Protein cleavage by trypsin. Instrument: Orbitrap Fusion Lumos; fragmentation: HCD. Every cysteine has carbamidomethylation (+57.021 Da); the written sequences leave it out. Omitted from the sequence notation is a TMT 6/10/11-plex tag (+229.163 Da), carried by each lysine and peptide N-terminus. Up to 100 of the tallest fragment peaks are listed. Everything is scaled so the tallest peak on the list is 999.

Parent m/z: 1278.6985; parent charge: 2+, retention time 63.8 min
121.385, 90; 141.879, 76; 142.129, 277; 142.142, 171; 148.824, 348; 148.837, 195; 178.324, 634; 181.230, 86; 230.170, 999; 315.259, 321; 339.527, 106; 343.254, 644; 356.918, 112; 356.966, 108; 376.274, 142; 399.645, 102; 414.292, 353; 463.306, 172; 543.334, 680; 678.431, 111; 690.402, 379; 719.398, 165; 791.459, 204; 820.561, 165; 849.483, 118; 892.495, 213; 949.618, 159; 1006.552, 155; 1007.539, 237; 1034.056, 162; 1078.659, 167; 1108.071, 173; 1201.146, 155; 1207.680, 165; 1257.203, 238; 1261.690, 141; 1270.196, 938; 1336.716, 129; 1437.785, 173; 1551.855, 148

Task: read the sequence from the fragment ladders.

From precursor m/z 1278.6985 and charge 2+, the neutral mass comes to 2555.382 Da.

Starting from water plus a proton (19.018), the y series reads from the C-terminus:
y1 376.274: +357.256 = K(+229.16)
y2 463.306: +87.032 = S
y3 820.561: +357.255 = K(+229.16)
y4 949.618: +129.057 = E
y5 1078.659: +129.041 = E
y ion 1437.785: +359.126 = an unread stretch
Between the last y ion and the whole peptide (MH+): 1118.60 = an unread stretch

b-ion series, N-terminus onward, starting at 1.007 (a proton):
b1 343.254: +342.247 = L/I with the terminal +229.16
b2 414.292: +71.038 = A
b3 543.334: +129.042 = E
b4 690.402: +147.068 = F
b5 791.459: +101.057 = T
b6 892.495: +101.036 = T
b7 1006.552: +114.057 = N

Given the precursor mass, the b ion at 1006.552 and the y ion at 1437.785 break bonds that are 113.06 apart: L/I

Reading, N- to C-terminus: LAEFTTNL<gap 359.126>EEKSK (unresolved stretches are given as masses). Mass does not tell L from I, so L stands for either.

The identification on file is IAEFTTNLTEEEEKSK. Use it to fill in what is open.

Gap 359.126 -> TEE (359.133)
Total: 2555.394 Da calculated, 2555.382 Da from the precursor.

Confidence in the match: 0.99
Assignments: y_1 = 376.274 | y_2 = 463.306 | y_3 = 820.561 | y_4 = 949.618 | y_5 = 1078.659 | y_6 = 1207.680 | y_7 = 1336.716 | y_8 = 1437.785 | y_8²⁺ = 719.398 | y_13²⁺ = 1007.539 | b_1 = 343.254 | b_2 = 414.292 | b_3 = 543.334 | b_4 = 690.402 | b_5 = 791.459 | b_6 = 892.495 | b_7 = 1006.552 | a_1 = 315.259 | prec-NH3²⁺ = 1270.196 | whole tag = 230.170